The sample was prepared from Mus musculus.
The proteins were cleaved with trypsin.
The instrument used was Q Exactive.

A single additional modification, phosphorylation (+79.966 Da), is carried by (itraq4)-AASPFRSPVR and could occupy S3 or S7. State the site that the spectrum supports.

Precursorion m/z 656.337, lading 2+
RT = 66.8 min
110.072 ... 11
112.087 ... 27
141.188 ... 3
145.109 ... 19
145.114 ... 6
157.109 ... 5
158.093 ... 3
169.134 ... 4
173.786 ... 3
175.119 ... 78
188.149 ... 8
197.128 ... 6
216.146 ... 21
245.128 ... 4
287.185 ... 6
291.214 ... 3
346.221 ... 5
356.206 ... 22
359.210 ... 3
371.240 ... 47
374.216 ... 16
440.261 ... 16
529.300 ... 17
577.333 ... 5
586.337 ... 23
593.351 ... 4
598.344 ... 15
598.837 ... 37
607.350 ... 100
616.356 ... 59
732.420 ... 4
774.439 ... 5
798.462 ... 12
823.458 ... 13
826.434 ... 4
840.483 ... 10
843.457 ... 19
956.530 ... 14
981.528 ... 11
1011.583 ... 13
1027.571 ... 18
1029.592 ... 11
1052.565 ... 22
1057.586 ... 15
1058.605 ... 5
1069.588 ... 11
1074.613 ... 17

The modification must be on S7, not on S3, to fit b3 at 374.216 and b6 at 774.439. The modification is on S7: (itraq4)-AASPFRS(ph)PVR.

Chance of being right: 0.99
Explained peaks: 175.119 is y1; 371.240 is y3; 216.146 is b1; 287.185 is b2; 374.216 is b3; 774.439 is b6; 157.109 is y1-H2O; 158.093 is y1-NH3; 440.261 is y4-H3PO4; 840.483 is y7-H3PO4; 356.206 is b3-H2O; 843.457 is b7-H3PO4; 188.149 is a1; 346.221 is a3; 607.350 is prec-H3PO4++; 169.134 is internal PV-CO; 197.128 is internal PV; 245.128 is internal PF; 112.087 is Imm-R-NH3; 145.109 is cleaved tag